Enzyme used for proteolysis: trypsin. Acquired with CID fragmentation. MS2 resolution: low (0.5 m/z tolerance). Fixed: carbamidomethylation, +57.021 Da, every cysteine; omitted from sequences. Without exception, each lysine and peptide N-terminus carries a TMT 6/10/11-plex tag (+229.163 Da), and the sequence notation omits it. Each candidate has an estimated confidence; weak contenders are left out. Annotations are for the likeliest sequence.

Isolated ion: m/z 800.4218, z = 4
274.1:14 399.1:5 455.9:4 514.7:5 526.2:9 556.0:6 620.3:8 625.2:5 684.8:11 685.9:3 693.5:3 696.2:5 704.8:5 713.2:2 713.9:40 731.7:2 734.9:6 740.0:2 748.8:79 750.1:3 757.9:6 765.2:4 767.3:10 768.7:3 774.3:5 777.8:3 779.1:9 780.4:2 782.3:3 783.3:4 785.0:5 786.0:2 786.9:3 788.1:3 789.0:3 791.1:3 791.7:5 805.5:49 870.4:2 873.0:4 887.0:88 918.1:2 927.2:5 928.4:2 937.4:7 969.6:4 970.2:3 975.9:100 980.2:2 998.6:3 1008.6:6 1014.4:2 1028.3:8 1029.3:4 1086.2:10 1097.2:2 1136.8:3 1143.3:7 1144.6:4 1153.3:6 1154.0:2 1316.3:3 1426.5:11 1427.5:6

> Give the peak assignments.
{"y2": 274.1, "y4": 526.2, "b7++": 620.3, "y5": 625.2, "b8++": 684.8, "y6": 696.2, "y12++": 713.9, "b9++": 748.8, "y7": 767.3, "b10++": 805.5, "b11++": 887.0, "b21+++": 975.9, "y9": 1028.3, "y9 M+1": 1029.3, "b14++": 1086.2, "y10": 1143.3, "y12": 1426.5, "y12 M+1": 1427.5}

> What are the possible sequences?
#1 KLPIAEEEQIYPWDTCAAVHDVR (0.99)

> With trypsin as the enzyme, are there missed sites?
The chain stayed uncut after K1, which makes 1.

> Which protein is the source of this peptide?
E3 ubiquitin-protein ligase UBR3 (Ubr3, Q5U430), residues 1274 to 1296.

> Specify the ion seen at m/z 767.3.
The m/z 767.3 peak is y7, meaning the last 7 residues (AAVHDVR), charge 1+.

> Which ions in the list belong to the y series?
y2, y4, y5, y6, y7, y9, y10 and y12.